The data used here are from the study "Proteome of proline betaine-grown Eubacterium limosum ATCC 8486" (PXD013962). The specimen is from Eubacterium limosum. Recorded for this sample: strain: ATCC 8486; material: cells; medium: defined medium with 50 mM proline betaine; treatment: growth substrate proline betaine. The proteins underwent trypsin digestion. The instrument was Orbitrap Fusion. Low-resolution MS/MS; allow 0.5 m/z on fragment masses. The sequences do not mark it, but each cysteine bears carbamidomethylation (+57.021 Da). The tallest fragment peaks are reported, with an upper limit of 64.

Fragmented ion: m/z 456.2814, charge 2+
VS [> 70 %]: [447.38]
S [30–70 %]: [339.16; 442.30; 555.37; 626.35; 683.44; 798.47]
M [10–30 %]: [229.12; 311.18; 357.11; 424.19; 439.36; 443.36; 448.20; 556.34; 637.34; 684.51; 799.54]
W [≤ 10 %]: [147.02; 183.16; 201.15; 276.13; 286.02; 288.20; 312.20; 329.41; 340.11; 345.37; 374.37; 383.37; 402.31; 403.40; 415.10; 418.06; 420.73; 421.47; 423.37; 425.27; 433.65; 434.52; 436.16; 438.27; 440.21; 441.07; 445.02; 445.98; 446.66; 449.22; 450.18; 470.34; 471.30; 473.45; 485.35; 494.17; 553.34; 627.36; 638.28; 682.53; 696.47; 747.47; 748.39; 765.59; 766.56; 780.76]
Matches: {"ELPVNVIK": "80%"}
Precursor neutral mass: 910.548 Da
Annotation:
147.02,y1 +K
473.45,y4 +NVI
439.36,b4
553.34,b5 +N
555.37,y5-NH3
747.47,b7-H2O
447.38,precursor-H2O++
440.21,b4 13C
556.34,y5-NH3 13C